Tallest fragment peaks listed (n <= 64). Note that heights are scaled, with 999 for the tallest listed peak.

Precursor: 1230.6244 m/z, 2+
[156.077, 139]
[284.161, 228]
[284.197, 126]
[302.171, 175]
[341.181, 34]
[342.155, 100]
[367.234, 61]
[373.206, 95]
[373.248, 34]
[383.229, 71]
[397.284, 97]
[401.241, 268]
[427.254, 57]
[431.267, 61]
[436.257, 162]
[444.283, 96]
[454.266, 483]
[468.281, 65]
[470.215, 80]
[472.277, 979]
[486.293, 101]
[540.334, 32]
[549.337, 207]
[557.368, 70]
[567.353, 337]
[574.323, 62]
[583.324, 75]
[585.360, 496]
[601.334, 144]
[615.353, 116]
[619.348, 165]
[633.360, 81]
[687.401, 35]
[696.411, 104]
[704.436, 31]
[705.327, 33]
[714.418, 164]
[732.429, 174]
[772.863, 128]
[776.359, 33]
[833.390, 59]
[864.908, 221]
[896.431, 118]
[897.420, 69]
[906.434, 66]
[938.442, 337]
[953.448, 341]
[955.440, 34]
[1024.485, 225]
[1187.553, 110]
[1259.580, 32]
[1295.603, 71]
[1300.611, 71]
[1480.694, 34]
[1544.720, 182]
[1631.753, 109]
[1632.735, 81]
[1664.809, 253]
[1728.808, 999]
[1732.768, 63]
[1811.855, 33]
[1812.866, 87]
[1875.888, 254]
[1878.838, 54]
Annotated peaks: 156.077 y1; 342.155 y2; 470.215 y3; 896.431 y7; 953.448 y8; 1024.485 y9; 1187.553 y10; 1544.720 y13; 772.863 y13^2+; 1631.753 y14; 1728.808 y15; 864.908 y15^2+; 1875.888 y16; 938.442 y16^2+; 302.171 b3; 401.241 b4; 472.277 b5; 585.360 b6; 732.429 b7; 1664.809 y15-CH4SO; 284.161 b3-H2O; 383.229 b4-H2O; 454.266 b5-H2O; 567.353 b6-H2O; 714.418 b7-H2O; 444.283 a5; 557.368 a6; 704.436 a7; 284.197 IVA internal; 397.284 IVAI internal; 431.267 VAIF internal; 705.327 PSPM(+15.99)LY internal
Best candidate: STIVAIFPSPM(+15.99)LYAGPTEVQWH, 0.99
Mods: oxidation on M11 | Molecular formula: C115H170N26O32S | Calculated monoisotopic mass: 2459.2195 Da | Mass error: +6.0 ppm | Source protein: Bifunctional 3'-phosphoadenosine 5'-phosphosulfate synthase 2 (PAPSS2, O95340) | Species: Homo sapiens | Observed mass: 2459.234 Da | Stretches of unproven order: S1-I3, P10-L12, P16-V19

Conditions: Derived from Homo sapiens. Sample details: material: prostate tissue, FFPE radical prostatectomy; extract: whole cell protein extract, FASP digest; method: super-SILAC spike-in, SAX fractionation, Q Exactive. Spectra were acquired by HCD fragmentation.